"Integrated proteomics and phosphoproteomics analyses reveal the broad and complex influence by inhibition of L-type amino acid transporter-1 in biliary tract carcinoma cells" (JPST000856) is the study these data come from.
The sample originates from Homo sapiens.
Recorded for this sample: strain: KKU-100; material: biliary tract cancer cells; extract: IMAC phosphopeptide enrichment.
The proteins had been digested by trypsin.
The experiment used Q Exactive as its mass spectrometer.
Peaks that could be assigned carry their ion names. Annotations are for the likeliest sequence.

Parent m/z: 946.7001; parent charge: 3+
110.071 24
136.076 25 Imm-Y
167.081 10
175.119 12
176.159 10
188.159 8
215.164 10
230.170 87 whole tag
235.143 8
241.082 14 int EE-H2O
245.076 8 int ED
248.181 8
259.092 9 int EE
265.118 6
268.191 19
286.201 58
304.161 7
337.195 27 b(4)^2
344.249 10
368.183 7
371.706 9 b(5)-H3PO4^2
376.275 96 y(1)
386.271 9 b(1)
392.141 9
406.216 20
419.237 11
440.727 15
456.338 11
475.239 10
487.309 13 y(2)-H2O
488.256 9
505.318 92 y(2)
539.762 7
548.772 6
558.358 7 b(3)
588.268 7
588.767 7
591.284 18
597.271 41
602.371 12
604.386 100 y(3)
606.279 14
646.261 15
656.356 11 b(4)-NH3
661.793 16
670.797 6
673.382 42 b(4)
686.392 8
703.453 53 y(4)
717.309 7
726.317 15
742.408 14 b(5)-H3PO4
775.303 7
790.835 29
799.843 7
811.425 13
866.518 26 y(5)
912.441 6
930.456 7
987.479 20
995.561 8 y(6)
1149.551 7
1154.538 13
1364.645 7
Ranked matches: {"[+229.1629]-RTADS[+79.9663]S[+79.9663]S[+79.9663]S[+79.9663]EDEEEYVVEK[+229.1629]": "very high, 98%"}
Calculated monoisotopic mass: 2837.0777 Da; Precursor error: +0.3 ppm; Matched intensity: 53%; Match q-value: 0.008; Protein: Chromobox protein homolog 5 (CBX5, P45973); Species: Homo sapiens